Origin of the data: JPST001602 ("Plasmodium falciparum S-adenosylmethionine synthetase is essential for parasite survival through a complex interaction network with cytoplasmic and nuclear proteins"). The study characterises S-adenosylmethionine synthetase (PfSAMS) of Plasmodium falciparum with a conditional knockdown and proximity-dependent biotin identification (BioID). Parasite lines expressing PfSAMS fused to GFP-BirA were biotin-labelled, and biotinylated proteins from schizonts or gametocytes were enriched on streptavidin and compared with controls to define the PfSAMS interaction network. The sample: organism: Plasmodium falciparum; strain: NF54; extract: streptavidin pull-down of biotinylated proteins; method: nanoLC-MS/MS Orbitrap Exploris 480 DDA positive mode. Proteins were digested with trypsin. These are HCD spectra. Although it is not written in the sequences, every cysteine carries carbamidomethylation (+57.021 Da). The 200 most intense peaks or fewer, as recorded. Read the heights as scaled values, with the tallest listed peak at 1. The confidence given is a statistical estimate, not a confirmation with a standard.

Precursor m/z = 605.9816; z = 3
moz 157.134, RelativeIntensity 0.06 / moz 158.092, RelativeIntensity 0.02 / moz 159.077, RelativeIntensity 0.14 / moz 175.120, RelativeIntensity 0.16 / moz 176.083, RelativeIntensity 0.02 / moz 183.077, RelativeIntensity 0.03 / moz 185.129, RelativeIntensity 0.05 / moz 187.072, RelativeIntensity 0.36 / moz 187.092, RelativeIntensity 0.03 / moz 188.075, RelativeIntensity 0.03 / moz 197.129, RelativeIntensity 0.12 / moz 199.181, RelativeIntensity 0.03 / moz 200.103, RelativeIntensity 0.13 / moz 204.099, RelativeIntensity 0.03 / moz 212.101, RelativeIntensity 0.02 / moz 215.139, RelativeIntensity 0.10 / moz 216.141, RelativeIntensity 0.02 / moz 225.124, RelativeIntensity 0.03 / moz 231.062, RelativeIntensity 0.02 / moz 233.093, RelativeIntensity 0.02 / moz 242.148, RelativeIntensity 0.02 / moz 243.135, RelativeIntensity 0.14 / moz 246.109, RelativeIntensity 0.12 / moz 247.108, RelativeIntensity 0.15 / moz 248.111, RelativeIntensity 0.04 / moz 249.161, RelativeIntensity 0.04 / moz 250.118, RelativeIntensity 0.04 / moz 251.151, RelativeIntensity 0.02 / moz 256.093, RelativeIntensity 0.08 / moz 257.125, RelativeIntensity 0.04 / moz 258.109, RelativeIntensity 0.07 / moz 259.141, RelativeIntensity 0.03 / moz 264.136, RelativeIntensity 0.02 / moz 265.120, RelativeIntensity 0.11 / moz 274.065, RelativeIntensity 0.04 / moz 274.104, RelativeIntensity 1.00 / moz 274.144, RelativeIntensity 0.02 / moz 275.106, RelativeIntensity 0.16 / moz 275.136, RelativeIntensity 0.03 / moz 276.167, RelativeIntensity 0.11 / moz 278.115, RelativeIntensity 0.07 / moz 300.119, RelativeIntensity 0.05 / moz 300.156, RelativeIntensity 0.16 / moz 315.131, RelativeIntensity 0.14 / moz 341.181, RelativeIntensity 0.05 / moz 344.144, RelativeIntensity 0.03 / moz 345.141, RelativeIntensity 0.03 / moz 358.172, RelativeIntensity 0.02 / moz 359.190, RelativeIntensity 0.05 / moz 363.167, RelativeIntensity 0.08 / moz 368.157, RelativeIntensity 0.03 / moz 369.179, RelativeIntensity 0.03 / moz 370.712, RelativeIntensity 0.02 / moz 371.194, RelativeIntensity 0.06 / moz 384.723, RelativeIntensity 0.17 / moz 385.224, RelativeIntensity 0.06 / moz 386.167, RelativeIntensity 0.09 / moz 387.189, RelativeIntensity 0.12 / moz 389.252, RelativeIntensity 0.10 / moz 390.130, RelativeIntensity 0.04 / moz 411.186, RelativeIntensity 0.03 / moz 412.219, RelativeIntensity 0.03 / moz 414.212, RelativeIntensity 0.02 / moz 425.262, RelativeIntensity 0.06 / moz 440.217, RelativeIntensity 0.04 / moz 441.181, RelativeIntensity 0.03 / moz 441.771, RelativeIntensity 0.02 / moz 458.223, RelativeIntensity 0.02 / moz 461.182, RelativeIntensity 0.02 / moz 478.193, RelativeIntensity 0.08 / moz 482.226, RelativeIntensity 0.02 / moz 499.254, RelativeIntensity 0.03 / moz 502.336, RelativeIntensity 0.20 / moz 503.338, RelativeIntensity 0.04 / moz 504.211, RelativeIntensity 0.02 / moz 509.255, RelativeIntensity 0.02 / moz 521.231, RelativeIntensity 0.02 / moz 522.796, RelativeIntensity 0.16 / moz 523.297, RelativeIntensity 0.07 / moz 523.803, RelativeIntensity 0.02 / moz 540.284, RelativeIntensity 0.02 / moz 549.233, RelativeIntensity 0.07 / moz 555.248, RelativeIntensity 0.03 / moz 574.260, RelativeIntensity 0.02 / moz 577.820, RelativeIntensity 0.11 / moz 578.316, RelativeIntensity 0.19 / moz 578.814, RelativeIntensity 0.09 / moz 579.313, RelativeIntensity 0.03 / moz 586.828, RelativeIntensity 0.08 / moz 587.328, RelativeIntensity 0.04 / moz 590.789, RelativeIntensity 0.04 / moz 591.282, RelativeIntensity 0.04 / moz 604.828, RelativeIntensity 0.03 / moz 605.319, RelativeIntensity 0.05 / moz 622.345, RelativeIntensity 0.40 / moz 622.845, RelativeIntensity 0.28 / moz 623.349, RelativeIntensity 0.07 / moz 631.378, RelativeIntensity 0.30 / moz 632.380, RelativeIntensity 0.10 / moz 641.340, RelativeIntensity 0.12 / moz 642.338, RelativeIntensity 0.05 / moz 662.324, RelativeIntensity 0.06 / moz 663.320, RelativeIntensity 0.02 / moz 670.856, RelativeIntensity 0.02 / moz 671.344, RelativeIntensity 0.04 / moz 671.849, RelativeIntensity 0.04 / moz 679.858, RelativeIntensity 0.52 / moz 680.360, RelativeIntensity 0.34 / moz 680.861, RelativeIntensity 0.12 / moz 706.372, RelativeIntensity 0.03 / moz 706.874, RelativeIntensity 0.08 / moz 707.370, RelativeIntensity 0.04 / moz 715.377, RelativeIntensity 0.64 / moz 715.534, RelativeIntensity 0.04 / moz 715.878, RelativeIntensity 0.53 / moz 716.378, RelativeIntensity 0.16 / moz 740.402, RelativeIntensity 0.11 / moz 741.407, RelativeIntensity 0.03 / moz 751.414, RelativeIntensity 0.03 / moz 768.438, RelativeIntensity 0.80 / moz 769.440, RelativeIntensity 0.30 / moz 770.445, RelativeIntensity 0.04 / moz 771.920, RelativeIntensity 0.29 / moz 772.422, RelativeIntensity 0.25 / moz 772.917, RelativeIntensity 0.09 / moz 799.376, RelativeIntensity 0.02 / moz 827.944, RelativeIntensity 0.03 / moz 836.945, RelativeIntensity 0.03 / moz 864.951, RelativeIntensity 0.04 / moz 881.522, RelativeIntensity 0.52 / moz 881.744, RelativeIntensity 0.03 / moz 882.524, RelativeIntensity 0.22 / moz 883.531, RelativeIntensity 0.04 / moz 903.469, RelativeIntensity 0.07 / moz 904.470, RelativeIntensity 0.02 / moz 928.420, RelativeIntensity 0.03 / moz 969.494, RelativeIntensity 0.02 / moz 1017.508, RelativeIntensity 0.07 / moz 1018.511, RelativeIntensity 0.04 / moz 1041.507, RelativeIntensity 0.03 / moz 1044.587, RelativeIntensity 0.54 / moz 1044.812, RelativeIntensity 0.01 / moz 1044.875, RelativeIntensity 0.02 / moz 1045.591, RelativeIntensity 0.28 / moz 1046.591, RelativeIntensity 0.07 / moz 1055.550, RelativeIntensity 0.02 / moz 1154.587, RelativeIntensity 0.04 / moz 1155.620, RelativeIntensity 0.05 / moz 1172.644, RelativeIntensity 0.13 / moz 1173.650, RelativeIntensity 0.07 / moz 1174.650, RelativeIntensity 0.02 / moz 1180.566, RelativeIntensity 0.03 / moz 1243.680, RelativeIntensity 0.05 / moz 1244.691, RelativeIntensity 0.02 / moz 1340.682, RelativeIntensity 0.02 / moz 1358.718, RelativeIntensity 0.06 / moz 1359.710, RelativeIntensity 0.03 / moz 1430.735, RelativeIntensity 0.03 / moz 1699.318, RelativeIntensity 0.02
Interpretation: SGELADAQYLHELLTR - 0.99
Modifications: none; Molecular formula: C79H126N22O27; Theoretical neutral mass: 1814.9163 Da; Intensity explained: 81%; Bond coverage: 14 of 15; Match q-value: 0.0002; Peptide ends: one end was not made by the enzyme
Peak labels: 157.134 -> int LA-CO | 158.092 -> y1-NH3 | 159.077 -> int GE-CO | 175.120 -> y1 | 185.129 -> int LA | 187.072 -> int GE | 188.075 -> int GE iso1 | 197.129 -> int LT-H2O | 200.103 -> int AQ | 215.139 -> int LT | 216.141 -> int LT iso1 | 225.124 -> int EL-H2O | 243.135 -> int EL | 246.109 -> a3 | 251.151 -> int LH | 256.093 -> b3-H2O | 258.109 -> int ADA | 259.141 -> y2-NH3 | 274.104 -> b3 | 275.106 -> b3 iso1 | 276.167 -> y2 | 300.156 -> int GEL | 315.131 -> int DAQ | 363.167 -> int AQY | 369.179 -> b4-H2O | 371.194 -> int GELA | 384.723 -> y6++ | 385.224 -> y6++ iso1 | 386.167 -> int ADAQ | 387.189 -> b4 | 389.252 -> y3 | 414.212 -> int YLH | 440.217 -> b5-H2O | 458.223 -> b5 | 478.193 -> int DAQY | 502.336 -> y4 | 503.338 -> y4 iso1 | 522.796 -> y8++ | 523.297 -> y8++ iso1 | 523.803 -> y8++ iso2 | 555.248 -> b6-H2O | 577.820 -> y9-H2O++ | 578.316 -> y9-NH3++ | 578.814 -> y9-NH3++ iso1 | 579.313 -> y9-NH3++ iso2 | 586.828 -> y9++ | 587.328 -> y9++ iso1 | 622.345 -> y10++ | 622.845 -> y10++ iso1 | 623.349 -> y10++ iso2 | 631.378 -> y5 | 632.380 -> y5 iso1 | 670.856 -> y11-H2O++ | 671.344 -> y11-NH3++ | 671.849 -> y11-NH3++ iso1 | 679.858 -> y11++ | 680.360 -> y11++ iso1 | 680.861 -> y11++ iso2 | 706.372 -> y12-H2O++ | 715.377 -> y12++ | 715.878 -> y12++ iso1 | 716.378 -> y12++ iso2 | 751.414 -> y6-NH3 | 768.438 -> y6 | 769.440 -> y6 iso1 | 770.445 -> y6 iso2 | 771.920 -> y13++ | 772.422 -> y13++ iso1 | 772.917 -> y13++ iso2 | 864.951 -> y15++ | 881.522 -> y7 | 882.524 -> y7 iso1 | 883.531 -> y7 iso2 | 1044.587 -> y8 | 1045.591 -> y8 iso1 | 1046.591 -> y8 iso2 | 1155.620 -> y9-NH3 | 1172.644 -> y9 | 1173.650 -> y9 iso1 | 1174.650 -> y9 iso2 | 1243.680 -> y10 | 1244.691 -> y10 iso1 | 1358.718 -> y11